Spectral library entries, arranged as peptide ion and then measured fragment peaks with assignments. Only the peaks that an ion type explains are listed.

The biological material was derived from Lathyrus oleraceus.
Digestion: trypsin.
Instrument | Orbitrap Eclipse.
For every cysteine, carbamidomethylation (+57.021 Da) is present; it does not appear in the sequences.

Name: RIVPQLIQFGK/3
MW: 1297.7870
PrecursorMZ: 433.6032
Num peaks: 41
101.071 20 Imm-Q
120.081 61 Imm-F
129.102 107 y1-H2O
130.086 49 y1-NH3
147.113 71 y1
186.124 45 y2-H2O
198.124 15 internal PQ-CO
199.180 49 internal LI-CO
204.134 164 y2
226.119 129 internal PQ
227.175 19 internal LI
242.150 93 internal QL
242.198 52 a2
248.139 33 internal QF-CO
253.166 16 b2-NH3
270.192 131 b2
276.134 27 internal QF
297.690 16 b5++
333.156 35 internal QFG
341.266 264 a3
351.203 359 y3
351.247 18 b3-H2O
355.234 72 internal QLI
369.261 999 b3
389.219 23 internal IQF
457.261 44 y8-NH3++
461.251 140 y4-H2O
462.235 276 y4-NH3
465.776 15 y8++
466.314 32 b4
479.262 179 y4
566.377 162 a5
577.345 16 b5-NH3
592.345 292 y5
594.372 545 b5
679.461 171 a6
690.430 83 b6-NH3
705.430 203 y6
707.456 175 b6
816.462 81 y7-NH3
833.486 17 y7
Probability: 0.99

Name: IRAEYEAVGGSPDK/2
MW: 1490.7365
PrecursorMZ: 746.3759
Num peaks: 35
129.102 173 y1-H2O
130.086 136 y1-NH3
147.113 287 y1
213.087 147 internal PD
253.166 93 b2-NH3
262.140 158 y2
270.193 56 b2
341.182 146 y3-H2O
359.193 999 y3
446.225 143 y4
470.272 96 b4
503.244 91 y5
558.276 72 b11-H2O++
560.268 384 y6
659.337 80 y7
713.347 67 y8-NH3
730.371 101 y8
737.368 672 precursor-H2O++
762.379 275 b6
805.418 59 a7
833.414 305 b7
859.419 49 y9
904.491 252 a8
932.487 482 b8
989.504 190 b9
1018.532 61 a10
1022.477 84 y10
1029.495 54 b10-NH3
1046.526 282 b10
1105.565 508 a11
1115.550 198 b11-H2O
1133.558 800 b11
1151.530 53 y11
1222.566 78 y12
1345.634 189 b13
Probability: 0.99

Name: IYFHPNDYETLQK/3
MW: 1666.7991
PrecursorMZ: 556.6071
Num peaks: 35
110.071 285 Imm-H
120.080 128 Imm-F
129.102 197 y1-H2O
130.086 87 y1-NH3
136.075 457 Imm-Y
147.112 97 y1
249.160 302 a2
257.139 112 internal FH-CO
257.163 41 y2-H2O
258.145 120 y2-NH3
275.171 78 y2
277.155 64 b2
285.135 420 internal FH
327.130 54 internal PND
388.256 50 y3
448.199 367 internal YFH
472.275 87 y4-NH3
489.304 132 y4
554.271 123 y9++
613.795 126 y10-H2O++
618.344 63 y5
619.237 62 internal PNDYE
622.799 238 y10++
658.339 46 b5
696.334 105 y11++
777.865 346 y12++
781.407 88 y6
887.405 69 b7
896.436 59 y7
1010.479 91 y8
1089.517 47 y9-H2O
1090.505 80 y9-NH3
1107.530 999 y9
1262.544 39 b10-H2O
1280.556 60 b10
Probability: 0.99